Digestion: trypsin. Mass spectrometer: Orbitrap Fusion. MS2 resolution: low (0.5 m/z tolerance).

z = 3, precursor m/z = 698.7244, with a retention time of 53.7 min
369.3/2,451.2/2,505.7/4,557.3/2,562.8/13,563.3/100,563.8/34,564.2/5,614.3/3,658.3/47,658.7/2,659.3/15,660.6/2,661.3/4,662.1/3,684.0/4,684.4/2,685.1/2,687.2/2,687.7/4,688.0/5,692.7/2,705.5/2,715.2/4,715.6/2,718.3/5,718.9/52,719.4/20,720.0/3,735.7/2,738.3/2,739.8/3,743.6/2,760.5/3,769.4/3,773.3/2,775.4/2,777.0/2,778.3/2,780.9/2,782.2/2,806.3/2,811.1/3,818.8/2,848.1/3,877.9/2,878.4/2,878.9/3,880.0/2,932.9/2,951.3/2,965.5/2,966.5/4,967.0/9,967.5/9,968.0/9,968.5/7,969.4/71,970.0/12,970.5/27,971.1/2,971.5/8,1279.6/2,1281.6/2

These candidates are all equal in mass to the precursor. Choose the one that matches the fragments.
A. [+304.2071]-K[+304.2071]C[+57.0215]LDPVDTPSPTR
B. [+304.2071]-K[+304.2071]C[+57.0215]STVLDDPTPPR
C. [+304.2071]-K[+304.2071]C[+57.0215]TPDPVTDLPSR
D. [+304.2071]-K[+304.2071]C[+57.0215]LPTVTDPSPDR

Pick A, [+304.2071]-K[+304.2071]C[+57.0215]LDPVDTPSPTR.

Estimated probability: 98%
What each peak is: 563.3: b4++; 969.4: y9; 718.9: b7++; 658.3: y6; 661.3: b6++; 505.7: b3++; 769.4: b8++; 557.3: y5; 773.3: y7; 369.3: b1++